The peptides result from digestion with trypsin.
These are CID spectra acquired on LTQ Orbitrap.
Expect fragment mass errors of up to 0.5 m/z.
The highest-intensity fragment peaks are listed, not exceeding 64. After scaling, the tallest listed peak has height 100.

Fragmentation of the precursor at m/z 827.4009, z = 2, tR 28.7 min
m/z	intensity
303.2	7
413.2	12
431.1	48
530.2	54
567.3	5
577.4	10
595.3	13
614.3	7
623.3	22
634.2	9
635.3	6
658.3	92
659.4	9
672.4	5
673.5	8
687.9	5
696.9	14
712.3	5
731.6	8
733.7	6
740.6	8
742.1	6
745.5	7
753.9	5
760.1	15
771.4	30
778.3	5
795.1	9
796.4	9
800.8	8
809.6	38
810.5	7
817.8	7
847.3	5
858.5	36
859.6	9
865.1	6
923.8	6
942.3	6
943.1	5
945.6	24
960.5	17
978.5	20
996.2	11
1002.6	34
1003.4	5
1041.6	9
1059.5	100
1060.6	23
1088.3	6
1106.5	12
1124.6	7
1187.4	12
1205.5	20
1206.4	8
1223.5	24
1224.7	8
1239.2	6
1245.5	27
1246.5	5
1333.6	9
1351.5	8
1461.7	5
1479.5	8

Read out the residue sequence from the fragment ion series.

The precursor ion (m/z 827.4009, charge 2+) has a neutral mass of 1652.787 Da.

y series read C-terminus first; origin at water plus a proton (19.018):
y2 303.2: +284.2 = a gap consistent with F + H, or H + M(+15.99), or K/Q + R
y3 431.1: +127.9 = K/Q
y4 530.2: +99.1 = V
y5 658.3: +128.1 = K/Q
y6 771.4: +113.1 = L/I
y7 858.5: +87.1 = S
y8 945.6: +87.1 = S
y9 1002.6: +57.0 = G
y10 1059.5: +56.9 = G
y11 1245.5: +186.0 = W
Delta mass, final y ion to intact peptide (MH+): 408.3 = a gap (residues unknown)

Reading the b ions from the N-terminus, with a proton (1.007) as the start:
b(n) 595.3: +594.3 = a gap (residues unknown)
b(n) 796.4: +201.1 = a gap consistent with N + S
b(n) 996.2: +199.8 = a gap consistent with A + E, or L/I + S, or T + V
b(n) 1124.6: +128.4 = K/Q
b(n) 1223.5: +98.9 = V
b(n) 1351.5: +128.0 = K/Q
What remains between the final b ion and the whole peptide (MH+, less water)? 284.3 = a gap consistent with F + H, or H + M(+15.99), or K/Q + R

Combined: [408.3 Da]WGGSSL(K/Q)V(K/Q)[284.2 Da]. These steps give only the mass of each gap. Mass does not tell L from I, so L stands for either.

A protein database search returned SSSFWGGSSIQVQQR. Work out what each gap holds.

- SSSF: calculated 408.164, observed 408.3
- QR: calculated 284.160, observed 284.2
Peptide mass: 1652.791 Da (calculated).

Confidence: 99%
Marked peaks: y10 (1059.5) | y5 (658.3) | y4 (530.2) | y3 (431.1) | y7 (858.5) | y9 (1002.6) | y6 (771.4) | y11 (1245.5) | b12 (1223.5) | y8 (945.6) | y10 iso1 (1060.6) | y11²⁺ (623.3) | b10-H2O (978.5) | b12-H2O (1205.5) | y12²⁺ (696.9) | b5 (595.3) | y3-H2O (413.2) | b11-H2O (1106.5) | b10 (996.2) | b5-H2O (577.4) | b13-H2O (1333.6) | b8 (796.4) | y10-H2O (1041.6) | y5 iso1 (659.4) | b6-H2O (634.2) | y7 iso1 (859.6) | b14 or y13 (1479.5) | b13 (1351.5) | y13²⁺ (740.6) | b12-H2O iso1 (1206.4) | y11-H2O²⁺ (614.3) | b11 (1124.6) | y2 (303.2) | b9-H2O (865.1) | b8-H2O (778.3) | y11 iso1 (1246.5) | a5 (567.3) | y12-H2O²⁺ (687.9)